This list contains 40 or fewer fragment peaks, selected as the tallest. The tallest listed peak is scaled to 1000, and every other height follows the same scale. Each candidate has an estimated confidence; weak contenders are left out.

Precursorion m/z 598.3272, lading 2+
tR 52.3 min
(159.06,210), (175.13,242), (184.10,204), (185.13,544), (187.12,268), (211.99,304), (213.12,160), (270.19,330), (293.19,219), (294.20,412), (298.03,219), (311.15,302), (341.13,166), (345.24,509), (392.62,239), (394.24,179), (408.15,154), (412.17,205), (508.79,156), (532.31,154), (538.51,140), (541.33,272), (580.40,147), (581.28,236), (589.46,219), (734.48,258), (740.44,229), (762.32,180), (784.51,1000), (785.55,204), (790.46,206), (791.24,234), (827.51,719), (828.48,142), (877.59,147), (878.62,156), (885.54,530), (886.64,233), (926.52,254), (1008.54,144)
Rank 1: NPVTPWGVPTK (confidence 99%)
Mods: none | Elemental formula: C56H86N14O15 | Precursor mass error: +0.1 ppm | Share of listed intensity explained: 49% | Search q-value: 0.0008 | Protein match: Large ribosomal subunit protein uL2 (rplB, A9W4Q4) | Neutral mass: 1194.640 Da | Order not shown by the fragments: P5-V8, P9-K11
Assigned peaks: immonium W = 159.06 | a(2) = 184.10 | b(2) = 211.99 | b(3)-H2O = 293.19 | b(3)-NH3 = 294.20 | b(3) = 311.15 | y(3) = 345.24 | b(4)-H2O = 394.24 | b(4) = 412.17 | y(10)^2+ = 541.33 | precursor-H2O^2+ = 589.46 | b(7)-H2O = 734.48 | y(7) = 784.51 | y(7) iso1 = 785.55 | y(8) = 885.54 | y(8) iso1 = 886.64

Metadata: Material from Methylorubrum extorquens PA1 was analysed. The sample: strain: PA1; material: bacterial cells. Digest: trypsin. The spectra come from Orbitrap Fusion, and fragmentation was by HCD. Fragment tolerance: 0.5 m/z.